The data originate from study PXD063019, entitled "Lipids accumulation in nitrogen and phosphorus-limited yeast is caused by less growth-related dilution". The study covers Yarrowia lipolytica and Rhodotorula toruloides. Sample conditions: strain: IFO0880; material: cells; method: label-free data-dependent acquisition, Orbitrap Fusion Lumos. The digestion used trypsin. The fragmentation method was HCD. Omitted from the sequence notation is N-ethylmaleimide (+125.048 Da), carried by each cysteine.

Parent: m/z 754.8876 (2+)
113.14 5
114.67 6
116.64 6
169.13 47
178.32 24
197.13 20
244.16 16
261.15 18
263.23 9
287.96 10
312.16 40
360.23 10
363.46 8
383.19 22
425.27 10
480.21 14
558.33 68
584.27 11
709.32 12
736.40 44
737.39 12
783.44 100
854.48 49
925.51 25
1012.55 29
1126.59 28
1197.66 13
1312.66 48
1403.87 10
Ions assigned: y(2) +NK (261.15), y(3) +V (360.23), y(5) +PT (558.33), y(7) +PQ (783.44), y(8) +A (854.48), y(9) +A (925.51), y(10) +S (1012.55), y(11) +N (1126.59), y(13) +DA (1312.66), b(2) +PV (197.13), b(3) +D (312.16), b(4) +A (383.19), b(6) +NS (584.27), b(5)-NH3 (480.21), b(8)-NH3 (709.32), a(2) (169.13)
Rank 1: PVDANSAAPQPTVNK
Confidence: 0.99
Runners-up: n/a
Modified residues: none
Molecular formula: C64H105N19O23
Monoisotopic mass: 1507.7631 Da
Explained intensity: 76%
Bonds covered: 10 of 14
Protein match: Cell wall surface anchor family protein (FGENESH: predicted gene_14.66, A0A0K3CQ97)
Position in protein: 1950-1964
Protein's organism: Rhodotorula toruloides